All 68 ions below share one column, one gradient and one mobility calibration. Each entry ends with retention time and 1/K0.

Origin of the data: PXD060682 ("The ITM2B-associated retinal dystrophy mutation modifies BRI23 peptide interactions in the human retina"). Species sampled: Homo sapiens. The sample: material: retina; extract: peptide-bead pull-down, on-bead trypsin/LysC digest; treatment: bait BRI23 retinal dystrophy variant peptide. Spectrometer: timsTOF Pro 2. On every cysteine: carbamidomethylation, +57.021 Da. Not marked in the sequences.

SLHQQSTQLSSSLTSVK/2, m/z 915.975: 17.7 min, 1/K0 1.167
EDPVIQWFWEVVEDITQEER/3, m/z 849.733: 42.7 min, 1/K0 1.022
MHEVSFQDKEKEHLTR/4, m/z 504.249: 10.3 min, 1/K0 0.785
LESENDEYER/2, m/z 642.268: 8.4 min, 1/K0 0.930
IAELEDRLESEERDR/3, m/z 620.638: 19.1 min, 1/K0 0.883
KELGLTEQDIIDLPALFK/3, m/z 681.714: 42.3 min, 1/K0 0.885
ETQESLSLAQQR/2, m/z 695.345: 15.0 min, 1/K0 0.980
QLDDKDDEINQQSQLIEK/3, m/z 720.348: 18.5 min, 1/K0 0.884
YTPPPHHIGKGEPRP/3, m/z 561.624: 8.1 min, 1/K0 0.817
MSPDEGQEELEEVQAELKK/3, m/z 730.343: 34.1 min, 1/K0 0.980
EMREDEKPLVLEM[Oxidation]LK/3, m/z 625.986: 33.2 min, 1/K0 0.853
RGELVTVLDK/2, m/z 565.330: 19.3 min, 1/K0 0.912
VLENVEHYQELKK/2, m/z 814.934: 14.9 min, 1/K0 1.106
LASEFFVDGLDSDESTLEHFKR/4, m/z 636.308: 36.6 min, 1/K0 0.902
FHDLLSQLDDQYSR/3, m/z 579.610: 32.5 min, 1/K0 0.833
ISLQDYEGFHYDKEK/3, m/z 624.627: 25.5 min, 1/K0 0.890
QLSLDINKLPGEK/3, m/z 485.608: 28.8 min, 1/K0 0.801
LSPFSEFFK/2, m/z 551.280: 39.5 min, 1/K0 0.861
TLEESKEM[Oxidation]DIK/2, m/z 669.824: 12.5 min, 1/K0 0.983
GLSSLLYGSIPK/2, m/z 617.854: 36.4 min, 1/K0 0.992
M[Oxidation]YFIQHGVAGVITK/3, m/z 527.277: 29.3 min, 1/K0 0.818
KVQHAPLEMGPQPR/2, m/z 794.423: 12.0 min, 1/K0 1.039
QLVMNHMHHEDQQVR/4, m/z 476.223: 8.5 min, 1/K0 0.791
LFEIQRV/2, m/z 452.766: 27.9 min, 1/K0 0.801
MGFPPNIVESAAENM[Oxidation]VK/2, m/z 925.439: 40.9 min, 1/K0 1.145
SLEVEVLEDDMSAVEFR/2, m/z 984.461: 41.9 min, 1/K0 1.171
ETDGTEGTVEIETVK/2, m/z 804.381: 17.6 min, 1/K0 1.049
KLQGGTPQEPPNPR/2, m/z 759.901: 9.0 min, 1/K0 0.995
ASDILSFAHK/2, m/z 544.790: 23.1 min, 1/K0 0.898
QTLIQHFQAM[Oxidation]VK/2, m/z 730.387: 33.8 min, 1/K0 1.060
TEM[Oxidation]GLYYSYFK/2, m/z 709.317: 34.8 min, 1/K0 1.041
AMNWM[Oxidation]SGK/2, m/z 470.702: 12.6 min, 1/K0 0.794
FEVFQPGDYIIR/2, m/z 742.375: 37.7 min, 1/K0 1.013
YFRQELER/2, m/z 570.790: 11.5 min, 1/K0 0.914
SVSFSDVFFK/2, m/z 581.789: 37.2 min, 1/K0 0.890
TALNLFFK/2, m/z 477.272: 36.5 min, 1/K0 0.823
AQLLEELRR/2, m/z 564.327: 22.0 min, 1/K0 0.910
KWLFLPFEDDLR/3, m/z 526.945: 41.9 min, 1/K0 0.813
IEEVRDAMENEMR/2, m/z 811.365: 18.3 min, 1/K0 1.062
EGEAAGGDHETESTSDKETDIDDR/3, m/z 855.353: 7.9 min, 1/K0 0.983
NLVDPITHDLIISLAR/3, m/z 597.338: 42.1 min, 1/K0 0.873
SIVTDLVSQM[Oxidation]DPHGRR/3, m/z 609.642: 35.8 min, 1/K0 0.833
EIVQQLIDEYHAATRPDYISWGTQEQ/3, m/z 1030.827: 41.5 min, 1/K0 1.078
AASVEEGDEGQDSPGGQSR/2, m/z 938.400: 7.8 min, 1/K0 1.078
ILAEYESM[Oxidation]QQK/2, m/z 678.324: 13.2 min, 1/K0 0.964
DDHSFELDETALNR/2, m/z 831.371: 25.8 min, 1/K0 1.056
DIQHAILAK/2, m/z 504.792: 17.8 min, 1/K0 0.867
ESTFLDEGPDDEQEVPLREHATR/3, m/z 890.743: 23.8 min, 1/K0 0.977
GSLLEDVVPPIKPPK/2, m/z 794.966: 35.0 min, 1/K0 1.102
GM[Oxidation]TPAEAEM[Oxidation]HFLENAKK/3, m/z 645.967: 30.8 min, 1/K0 0.881
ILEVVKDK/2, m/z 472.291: 12.0 min, 1/K0 0.841
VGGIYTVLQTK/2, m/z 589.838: 28.8 min, 1/K0 0.924
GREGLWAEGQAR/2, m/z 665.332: 14.3 min, 1/K0 0.964
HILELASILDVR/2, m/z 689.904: 39.7 min, 1/K0 1.027
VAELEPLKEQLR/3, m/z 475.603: 22.9 min, 1/K0 0.816
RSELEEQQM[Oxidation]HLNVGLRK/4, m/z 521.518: 18.7 min, 1/K0 0.795
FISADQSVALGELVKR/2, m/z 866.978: 32.5 min, 1/K0 1.178
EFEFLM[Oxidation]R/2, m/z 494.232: 34.5 min, 1/K0 0.830
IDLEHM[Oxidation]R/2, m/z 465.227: 16.6 min, 1/K0 0.815
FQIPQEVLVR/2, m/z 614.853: 33.9 min, 1/K0 1.000
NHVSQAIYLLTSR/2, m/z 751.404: 32.3 min, 1/K0 1.046
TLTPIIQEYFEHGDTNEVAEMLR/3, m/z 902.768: 42.1 min, 1/K0 1.006
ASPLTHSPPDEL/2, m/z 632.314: 20.6 min, 1/K0 0.937
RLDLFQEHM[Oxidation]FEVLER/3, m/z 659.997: 38.1 min, 1/K0 0.865
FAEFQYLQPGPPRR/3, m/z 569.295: 29.5 min, 1/K0 0.826
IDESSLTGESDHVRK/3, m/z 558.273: 12.1 min, 1/K0 0.835
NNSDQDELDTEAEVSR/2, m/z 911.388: 14.9 min, 1/K0 1.079
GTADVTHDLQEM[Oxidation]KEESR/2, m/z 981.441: 20.9 min, 1/K0 1.157